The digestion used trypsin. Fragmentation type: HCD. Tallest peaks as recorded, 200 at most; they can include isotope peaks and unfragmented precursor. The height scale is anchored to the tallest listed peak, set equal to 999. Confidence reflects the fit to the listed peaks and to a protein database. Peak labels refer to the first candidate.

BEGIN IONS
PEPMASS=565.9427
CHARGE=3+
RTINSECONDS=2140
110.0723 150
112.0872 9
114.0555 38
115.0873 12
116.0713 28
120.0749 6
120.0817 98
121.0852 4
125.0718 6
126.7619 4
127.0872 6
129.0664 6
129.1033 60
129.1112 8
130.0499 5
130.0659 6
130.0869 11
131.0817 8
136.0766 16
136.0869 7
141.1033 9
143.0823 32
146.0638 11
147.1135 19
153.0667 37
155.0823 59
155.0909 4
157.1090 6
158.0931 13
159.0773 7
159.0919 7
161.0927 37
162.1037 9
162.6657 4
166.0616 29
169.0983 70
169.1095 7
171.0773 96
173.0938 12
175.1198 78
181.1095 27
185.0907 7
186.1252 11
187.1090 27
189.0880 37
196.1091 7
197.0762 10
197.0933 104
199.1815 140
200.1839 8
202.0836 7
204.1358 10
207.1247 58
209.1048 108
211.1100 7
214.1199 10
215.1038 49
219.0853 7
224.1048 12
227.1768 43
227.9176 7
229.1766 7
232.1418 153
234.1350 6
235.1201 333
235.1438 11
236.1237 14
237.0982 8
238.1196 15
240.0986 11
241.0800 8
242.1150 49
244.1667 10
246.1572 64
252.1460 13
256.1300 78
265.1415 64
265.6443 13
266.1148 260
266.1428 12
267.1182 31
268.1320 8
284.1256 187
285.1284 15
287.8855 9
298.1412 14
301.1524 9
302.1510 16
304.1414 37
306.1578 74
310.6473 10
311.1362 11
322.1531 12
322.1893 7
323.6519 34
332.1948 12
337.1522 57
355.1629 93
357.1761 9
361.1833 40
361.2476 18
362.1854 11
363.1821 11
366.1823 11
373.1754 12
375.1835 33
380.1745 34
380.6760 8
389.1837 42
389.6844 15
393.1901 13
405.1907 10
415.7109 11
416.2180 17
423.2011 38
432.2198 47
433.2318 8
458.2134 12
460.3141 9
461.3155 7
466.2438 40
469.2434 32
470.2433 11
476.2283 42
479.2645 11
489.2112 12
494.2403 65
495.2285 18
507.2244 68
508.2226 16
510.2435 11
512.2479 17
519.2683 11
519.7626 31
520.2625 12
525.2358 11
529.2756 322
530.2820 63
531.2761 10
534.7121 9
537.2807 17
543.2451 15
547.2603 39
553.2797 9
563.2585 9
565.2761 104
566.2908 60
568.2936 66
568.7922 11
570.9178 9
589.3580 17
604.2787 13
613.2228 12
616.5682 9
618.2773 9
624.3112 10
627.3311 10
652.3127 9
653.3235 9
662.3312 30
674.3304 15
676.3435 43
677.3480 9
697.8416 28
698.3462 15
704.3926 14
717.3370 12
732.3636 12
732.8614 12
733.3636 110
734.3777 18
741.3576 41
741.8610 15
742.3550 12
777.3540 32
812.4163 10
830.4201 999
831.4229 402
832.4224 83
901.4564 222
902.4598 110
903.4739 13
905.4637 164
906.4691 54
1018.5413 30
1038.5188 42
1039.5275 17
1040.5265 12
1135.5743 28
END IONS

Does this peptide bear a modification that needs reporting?
Yes; acetylation on the N-terminus.

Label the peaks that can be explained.
110.07 (imm. H); 112.09 (imm. R-NH3); 114.06 (b_1+); 120.08 (imm. F); 121.09 (imm. F iso1); 127.09 (internal PG-CO); 131.08 (internal SA-CO); 141.10 (internal AP-CO); 155.08 (internal PG); 157.11 (y_1-H2O+); 158.09 (y_1-NH3+); 159.08 (internal SA); 161.09 (internal TS-CO); 169.10 (internal AP); 171.08 (internal TS-H2O); 173.09 (internal AT); 175.12 (y_1+); 181.11 (internal HA-CO); 187.11 (a_2+); 189.09 (internal TS); 197.09 (b_2-H2O+); 207.12 (internal PH-CO); 209.10 (internal HA); 215.10 (b_2+); 232.14 (y_2+); 235.12 (internal PH); 236.12 (internal PH iso1); 265.14 (y_5++); 265.64 (y_5++ iso1); 284.13 (b_3-H2O+); 285.13 (b_3-H2O+ iso1); 298.14 (internal PAE); 302.15 (internal PGF); 304.14 (internal SPH-H2O); 306.16 (internal PHA); 322.15 (internal SPH); 355.16 (b_4-H2O+); 357.18 (internal ATSP); 361.18 (y_3+); 362.19 (y_3+ iso1); 363.18 (internal HAPG); 373.18 (b_4+); 389.18 (b_8-H2O++); 389.68 (b_8-H2O++ iso1); 393.19 (internal SPHA); 415.71 (y_8++); 423.20 (internal TSPH); 432.22 (y_4+); 470.24 (internal PGFPA); 512.25 (y_5-NH3+); 519.76 (y_10++); 520.26 (y_10++ iso1); 529.28 (y_5+); 530.28 (y_5+ iso1); 543.25 (b_6-H2O+); 568.29 (y_11++); 568.79 (y_11++ iso1); 662.33 (y_13++); 676.34 (y_6+); 677.35 (y_6+ iso1); 697.84 (y_14++); 698.35 (y_14++ iso1); 732.36 (y_15-H2O++); 732.86 (y_15-H2O++ iso1); 733.36 (y_7+); 741.36 (y_15++); 741.86 (y_15++ iso1); 777.35 (b_8-H2O+); 812.42 (y_8-H2O+); 830.42 (y_8+); 831.42 (y_8+ iso1); 832.42 (y_8+ iso2); 901.46 (y_9+); 902.46 (y_9+ iso1); 1038.52 (y_10+); 1039.53 (y_10+ iso1); 1040.53 (y_10+ iso2); 1135.57 (y_11+)

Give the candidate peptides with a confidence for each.
[+42.0106]-ATSATSPHAPGFPAEGR
Estimated probability: 99%

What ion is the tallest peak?
The annotation at m/z 830.4201 is y_8+, which stands for the last 8 residues (PGFPAEGR), charge 1+.